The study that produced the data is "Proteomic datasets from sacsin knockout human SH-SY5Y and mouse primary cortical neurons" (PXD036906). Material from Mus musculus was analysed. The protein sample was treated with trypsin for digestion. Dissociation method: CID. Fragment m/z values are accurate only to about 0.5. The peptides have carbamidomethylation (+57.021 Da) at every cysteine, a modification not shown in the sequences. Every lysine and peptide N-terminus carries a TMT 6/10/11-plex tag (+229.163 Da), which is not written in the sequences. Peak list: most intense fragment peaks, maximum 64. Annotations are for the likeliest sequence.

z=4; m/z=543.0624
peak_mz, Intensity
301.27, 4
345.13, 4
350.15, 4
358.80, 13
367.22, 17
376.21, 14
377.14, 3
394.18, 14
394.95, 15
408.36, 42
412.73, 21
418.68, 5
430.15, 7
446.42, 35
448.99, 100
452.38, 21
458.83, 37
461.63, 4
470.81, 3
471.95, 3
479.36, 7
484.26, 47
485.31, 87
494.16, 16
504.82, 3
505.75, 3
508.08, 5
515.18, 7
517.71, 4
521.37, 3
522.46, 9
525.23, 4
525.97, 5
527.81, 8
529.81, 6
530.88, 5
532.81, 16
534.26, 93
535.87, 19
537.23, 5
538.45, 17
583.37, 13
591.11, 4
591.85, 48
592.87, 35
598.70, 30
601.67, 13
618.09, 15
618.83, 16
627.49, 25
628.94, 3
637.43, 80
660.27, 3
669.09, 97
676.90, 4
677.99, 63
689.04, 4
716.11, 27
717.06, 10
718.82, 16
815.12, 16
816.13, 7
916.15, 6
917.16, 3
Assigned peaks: {"y1": 376.21, "y2++": 367.22, "y3++": 448.99, "y4++": 484.26, "y6++": 591.85, "y7++": 627.49, "y8++": 677.99, "y8+++": 452.38, "b6++": 458.83, "b7++": 494.16, "b10++": 637.43, "b8-H2O++": 535.87, "b7-H2O++ or y9+++": 485.31, "y1 isotope": 377.14}
Sequences that fit:
* GWQDVTATNAYKK (99%)
PTMs: only the fixed ones | Theoretical neutral mass: 2168.2198 Da | Precursor mass error: +0.3 ppm | Intensity explained: 45% | Bonds covered: 7 of 12 | Protein match: Tumor protein D52 (Tpd52, Q62393) | Protein's organism: Mus musculus | Observed mass: 2168.220 Da | Residues the ladder does not order: G1-V5, T8-N9